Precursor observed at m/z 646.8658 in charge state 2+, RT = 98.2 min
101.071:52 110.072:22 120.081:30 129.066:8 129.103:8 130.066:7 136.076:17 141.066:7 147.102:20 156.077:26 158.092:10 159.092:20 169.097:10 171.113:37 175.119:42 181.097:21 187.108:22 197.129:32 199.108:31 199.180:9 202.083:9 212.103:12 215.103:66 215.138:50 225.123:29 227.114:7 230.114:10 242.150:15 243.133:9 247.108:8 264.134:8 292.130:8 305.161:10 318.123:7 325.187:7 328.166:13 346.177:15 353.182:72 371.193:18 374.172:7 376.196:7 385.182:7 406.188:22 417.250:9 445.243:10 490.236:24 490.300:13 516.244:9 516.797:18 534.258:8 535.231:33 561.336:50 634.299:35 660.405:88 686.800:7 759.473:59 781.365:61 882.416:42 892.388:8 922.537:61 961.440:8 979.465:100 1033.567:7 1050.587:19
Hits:
  ELQYVVATTLR [99%]
PTMs: none
Formula: C58H97N15O18
Precursor mass error: +2.7 ppm
Intensity explained: 42%
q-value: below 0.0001
Precursor neutral mass: 1291.717 Da
Order taken from the database: E1-L2, T8-L10
Marked peaks: 101.07: imm Q, 136.08: imm Y, 158.09: y1-NH3, 175.12: y1, 215.14: a2, 225.12: b2-H2O, 243.13: b2, 353.18: b3-H2O, 371.19: b3, 490.30: y4, 516.24: b4-H2O, 516.80: y9-H2O++, 534.26: b4, 561.34: y5, 660.41: y6, 759.47: y7, 922.54: y8, 1033.57: y9-NH3, 1050.59: y9
Another precursor seems to contribute: VDVPTFVEAC[Carbamidomethyl]R [z=2] - 215.10: b2, 406.19: y3, 535.23: y4, 634.30: y5, 781.37: y6, 882.42: y7, 979.47: y8

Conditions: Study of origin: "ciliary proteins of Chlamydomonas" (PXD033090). Species sampled: Chlamydomonas reinhardtii. Conditions of this sample: strain: 21gr (CC-1690, mt+); genotype: wild type; material: cilia. The digestion used trypsin. Spectra were recorded on Q Exactive HF using HCD fragmentation.